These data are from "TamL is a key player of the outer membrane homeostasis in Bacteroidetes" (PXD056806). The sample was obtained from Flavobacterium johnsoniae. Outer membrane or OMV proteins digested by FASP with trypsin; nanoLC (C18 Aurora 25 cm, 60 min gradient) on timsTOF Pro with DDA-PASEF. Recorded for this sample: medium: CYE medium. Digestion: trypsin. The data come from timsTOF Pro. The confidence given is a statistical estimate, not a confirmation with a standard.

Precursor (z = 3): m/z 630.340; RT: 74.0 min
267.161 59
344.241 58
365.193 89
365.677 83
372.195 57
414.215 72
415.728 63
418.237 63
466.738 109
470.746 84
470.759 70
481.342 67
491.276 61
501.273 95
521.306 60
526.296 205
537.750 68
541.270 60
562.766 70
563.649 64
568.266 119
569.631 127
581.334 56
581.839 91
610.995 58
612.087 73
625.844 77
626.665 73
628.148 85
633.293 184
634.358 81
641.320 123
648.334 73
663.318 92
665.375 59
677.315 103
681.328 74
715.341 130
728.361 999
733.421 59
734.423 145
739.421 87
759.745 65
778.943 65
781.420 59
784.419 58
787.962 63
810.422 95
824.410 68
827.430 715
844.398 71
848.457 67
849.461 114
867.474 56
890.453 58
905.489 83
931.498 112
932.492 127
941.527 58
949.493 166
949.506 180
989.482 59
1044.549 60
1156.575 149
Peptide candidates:
#1 KLTFSGVDTLVSDLEHK: 0.99
Molecular formula: C84H137N21O28; Neutral mass: 1887.998 Da; Residues whose order the peaks leave open: K1-L2, T3-G6, L14-K17
Peak identities: 414.215 y7^2 | 415.728 b8-H2O^2 | 466.738 b9-NH3^2 | 470.759 y8^2 | 526.296 y4 | 581.334 b11^2 | 634.358 b6 | 641.320 y5 | 648.334 y12-NH3^2 | 728.361 y6 | 733.421 b7 | 824.410 y15^2 | 827.430 y7 | 848.457 b8 | 931.498 b9-H2O | 949.493 b9 | 1156.575 y10